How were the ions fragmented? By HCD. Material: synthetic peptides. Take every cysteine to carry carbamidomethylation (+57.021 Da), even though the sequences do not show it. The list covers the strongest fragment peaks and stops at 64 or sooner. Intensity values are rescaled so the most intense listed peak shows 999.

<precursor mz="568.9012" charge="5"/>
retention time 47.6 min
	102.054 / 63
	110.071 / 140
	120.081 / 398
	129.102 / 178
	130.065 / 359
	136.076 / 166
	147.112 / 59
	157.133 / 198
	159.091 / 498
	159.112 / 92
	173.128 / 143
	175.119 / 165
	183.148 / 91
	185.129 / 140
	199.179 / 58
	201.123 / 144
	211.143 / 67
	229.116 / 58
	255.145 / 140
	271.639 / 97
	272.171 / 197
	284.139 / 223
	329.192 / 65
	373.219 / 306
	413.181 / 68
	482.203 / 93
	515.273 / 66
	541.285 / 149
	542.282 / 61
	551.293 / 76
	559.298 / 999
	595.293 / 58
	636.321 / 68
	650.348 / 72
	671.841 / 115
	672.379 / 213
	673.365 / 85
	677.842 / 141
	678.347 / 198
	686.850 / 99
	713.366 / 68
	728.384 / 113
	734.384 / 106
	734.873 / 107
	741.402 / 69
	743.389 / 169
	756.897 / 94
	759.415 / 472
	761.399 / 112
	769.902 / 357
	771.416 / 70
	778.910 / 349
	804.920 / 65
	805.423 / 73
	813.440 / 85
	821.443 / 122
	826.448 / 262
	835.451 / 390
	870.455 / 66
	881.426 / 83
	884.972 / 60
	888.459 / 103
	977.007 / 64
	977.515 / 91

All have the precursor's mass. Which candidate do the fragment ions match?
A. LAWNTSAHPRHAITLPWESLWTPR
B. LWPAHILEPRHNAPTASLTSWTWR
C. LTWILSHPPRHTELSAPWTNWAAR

Option: A; peptide: LAWNTSAHPRHAITLPWESLWTPR.

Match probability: 99%
Identified fragments: y4 = 559.298; W immonium = 159.091; y6 = 759.415; b15++ = 835.451; b14-H2O++ = 769.902; b14++ = 778.910; y3 = 373.219; b15-H2O++ = 826.448; int(PW) = 284.139; y5 = 672.379; a2 = 157.133; y2 = 272.171; y1 = 175.119; y4-H2O = 541.285; int(SL) = 201.123; int(SL-CO) = 173.128; H immonium = 110.071; b2 = 185.129; y2-NH3 = 255.145; b12++ = 671.841; b13++ = 728.384; b20+++ = 761.399; y7 = 888.459; y4-NH3++ = 271.639; b17++ iso1 = 977.515; int(LP-CO) = 183.148; b8 = 881.426; y6-H2O = 741.402; int(PWE) = 413.181; b11++ = 636.321; int(LP) = 211.143; b17++ = 977.007; E immonium = 102.054